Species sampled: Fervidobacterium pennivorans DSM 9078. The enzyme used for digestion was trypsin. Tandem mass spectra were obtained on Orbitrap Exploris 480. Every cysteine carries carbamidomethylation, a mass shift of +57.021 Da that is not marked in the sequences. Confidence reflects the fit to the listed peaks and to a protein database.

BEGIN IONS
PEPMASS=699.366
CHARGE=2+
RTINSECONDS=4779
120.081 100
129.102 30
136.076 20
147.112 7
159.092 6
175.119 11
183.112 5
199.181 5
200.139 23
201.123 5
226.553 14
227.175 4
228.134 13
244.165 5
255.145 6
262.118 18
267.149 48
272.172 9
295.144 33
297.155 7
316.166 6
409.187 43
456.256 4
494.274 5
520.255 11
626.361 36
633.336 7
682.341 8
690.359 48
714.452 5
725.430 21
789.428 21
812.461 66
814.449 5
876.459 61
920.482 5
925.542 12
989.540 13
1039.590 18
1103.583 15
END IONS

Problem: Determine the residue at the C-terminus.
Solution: Arginine, i.e. R.

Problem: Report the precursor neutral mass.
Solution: 1396.717 Da; that is (m/z − 1.00728) times 2.

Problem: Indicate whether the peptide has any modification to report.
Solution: Affirmative: oxidation on M10.

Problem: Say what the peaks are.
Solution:
  175.12 y1 +R
  272.17 y2 +P
  520.26 y4 +TM[Oxidation]
  633.34 y5 +I
  690.36 y6 +G
  789.43 y7 +V
  876.46 y8 +S
  989.54 y9 +I
  1103.58 y10 +N
  295.14 b2 +FF
  409.19 b3 +N
  255.15 y2-NH3
  456.26 y4-CH4SO
  626.36 y6-CH4SO
  725.43 y7-CH4SO
  812.46 y8-CH4SO
  925.54 y9-CH4SO
  1039.59 y10-CH4SO
  267.15 a2
  183.11 int IS-H2O
  200.14 int NI-CO
  201.12 int IS
  228.13 int NI
  262.12 int FN
  120.08 imm F

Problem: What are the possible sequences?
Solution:
- FFNISVGITM[Oxidation]PR 99%

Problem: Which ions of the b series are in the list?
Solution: b2 and b3.